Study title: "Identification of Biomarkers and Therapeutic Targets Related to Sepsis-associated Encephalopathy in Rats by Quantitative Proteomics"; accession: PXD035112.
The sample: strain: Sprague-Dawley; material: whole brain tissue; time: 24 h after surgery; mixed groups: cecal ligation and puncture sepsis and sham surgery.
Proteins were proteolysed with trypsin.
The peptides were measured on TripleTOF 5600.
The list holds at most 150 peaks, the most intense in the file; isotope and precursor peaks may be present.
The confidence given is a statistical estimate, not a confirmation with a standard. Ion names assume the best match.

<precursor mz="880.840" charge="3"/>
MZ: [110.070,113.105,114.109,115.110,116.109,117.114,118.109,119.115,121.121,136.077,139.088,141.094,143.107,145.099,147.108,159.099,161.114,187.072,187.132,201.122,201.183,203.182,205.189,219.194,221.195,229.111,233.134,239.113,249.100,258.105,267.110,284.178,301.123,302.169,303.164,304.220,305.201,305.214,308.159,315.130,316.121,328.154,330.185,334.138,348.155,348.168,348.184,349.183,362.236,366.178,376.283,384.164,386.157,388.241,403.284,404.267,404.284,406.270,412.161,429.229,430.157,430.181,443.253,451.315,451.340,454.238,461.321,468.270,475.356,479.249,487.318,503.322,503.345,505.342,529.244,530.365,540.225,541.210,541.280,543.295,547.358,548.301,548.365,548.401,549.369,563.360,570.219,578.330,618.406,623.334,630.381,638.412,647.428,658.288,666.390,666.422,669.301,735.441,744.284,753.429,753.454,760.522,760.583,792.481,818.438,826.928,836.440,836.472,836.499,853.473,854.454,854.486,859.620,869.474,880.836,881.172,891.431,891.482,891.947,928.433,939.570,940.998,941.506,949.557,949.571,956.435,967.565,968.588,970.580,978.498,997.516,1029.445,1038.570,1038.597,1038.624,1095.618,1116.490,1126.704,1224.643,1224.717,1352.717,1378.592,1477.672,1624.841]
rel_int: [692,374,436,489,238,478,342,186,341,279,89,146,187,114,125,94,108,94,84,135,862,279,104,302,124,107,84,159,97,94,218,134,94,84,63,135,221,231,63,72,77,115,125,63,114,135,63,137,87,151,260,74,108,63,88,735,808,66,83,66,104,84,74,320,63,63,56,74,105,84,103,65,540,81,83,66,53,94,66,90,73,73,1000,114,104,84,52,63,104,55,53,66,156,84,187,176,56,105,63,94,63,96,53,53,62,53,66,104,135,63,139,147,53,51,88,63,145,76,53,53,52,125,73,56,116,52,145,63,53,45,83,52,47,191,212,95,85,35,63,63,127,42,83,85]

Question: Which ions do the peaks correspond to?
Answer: 451.315 [y1+]; 548.365 [y2+]; 647.428 [y3+]; 760.522 [y4+]; 563.360 [y7++]; 404.284 [b1+]; 503.345 [b2+]; 666.422 [b3+]; 753.429 [b4+]; 854.486 [b5+]; 967.565 [b6+]; 1038.624 [b7+]; 1095.618 [b8+]; 1352.717 [b10+]; 826.928 [b12++]; 891.431 [b13++]; 940.998 [b14++]; 997.516 [b15++]; 735.441 [b4-H2O+]; 836.472 [b5-H2O+]; 949.571 [b6-H2O+]; 376.283 [a1+]; 475.356 [a2+]; 638.412 [a3+]; 939.570 [a6+]; 258.105 [internal AGE]; 302.169 [internal STL]; 110.070 [Imm-H]; 136.077 [Imm-Y]; 113.105 [reporter]; 114.109 [reporter]; 115.110 [reporter]; 116.109 [reporter]; 117.114 [reporter]; 118.109 [reporter]; 119.115 [reporter]; 121.121 [reporter]; 549.369 [y2+ iso1]; 941.506 [b14++ iso1]

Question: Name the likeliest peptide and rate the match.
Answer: (+304.21)-VVYSTLAGEQYHEVLVPK(+304.21)
Certainty: secure, 99%

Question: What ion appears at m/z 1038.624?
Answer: Ion: b7+. m/z: 1038.624. Corresponds to the first 7 residues (VVYSTLA), charge 1+.

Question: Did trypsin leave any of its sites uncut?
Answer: No missed sites.

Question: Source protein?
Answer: Tenascin-R (Tnr, Q05546), residues 625 to 642.